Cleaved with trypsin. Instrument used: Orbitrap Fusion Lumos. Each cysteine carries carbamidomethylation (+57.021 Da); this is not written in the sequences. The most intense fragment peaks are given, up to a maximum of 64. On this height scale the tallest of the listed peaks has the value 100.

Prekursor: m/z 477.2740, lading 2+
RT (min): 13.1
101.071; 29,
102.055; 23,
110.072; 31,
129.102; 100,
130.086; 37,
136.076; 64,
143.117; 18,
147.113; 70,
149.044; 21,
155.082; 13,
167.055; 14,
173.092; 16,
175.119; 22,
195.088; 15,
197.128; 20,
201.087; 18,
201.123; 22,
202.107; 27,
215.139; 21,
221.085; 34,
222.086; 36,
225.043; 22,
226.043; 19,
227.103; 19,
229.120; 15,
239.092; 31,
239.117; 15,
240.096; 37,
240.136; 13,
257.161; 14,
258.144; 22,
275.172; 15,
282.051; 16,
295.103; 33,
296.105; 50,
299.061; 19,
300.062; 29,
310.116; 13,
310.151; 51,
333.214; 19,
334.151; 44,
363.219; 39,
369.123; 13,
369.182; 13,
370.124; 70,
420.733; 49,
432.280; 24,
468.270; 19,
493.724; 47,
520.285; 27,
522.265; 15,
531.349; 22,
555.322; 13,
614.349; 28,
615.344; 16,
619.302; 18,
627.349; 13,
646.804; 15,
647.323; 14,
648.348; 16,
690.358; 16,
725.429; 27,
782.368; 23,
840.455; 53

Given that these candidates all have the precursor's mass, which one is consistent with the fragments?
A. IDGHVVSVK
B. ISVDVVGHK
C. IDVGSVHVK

A. The b and y ion matches total 10 for A, 4 for B and 6 for C.

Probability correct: 99%
Peak annotations: 147.113 y1 +K, 333.214 y3 +SV, 432.280 y4 +V, 531.349 y5 +V, 725.429 y7 +GH, 363.219 y7^2, 840.455 y8 +D, 420.733 y8^2, 229.120 b2 +ID, 522.265 b5 +GHV, 129.102 y1-18, 130.086 y1-17, 690.358 b7-18, 201.123 a2, 258.144 a3, 468.270 precursor-18^2, 310.116 int DGH, 110.072 imm(H)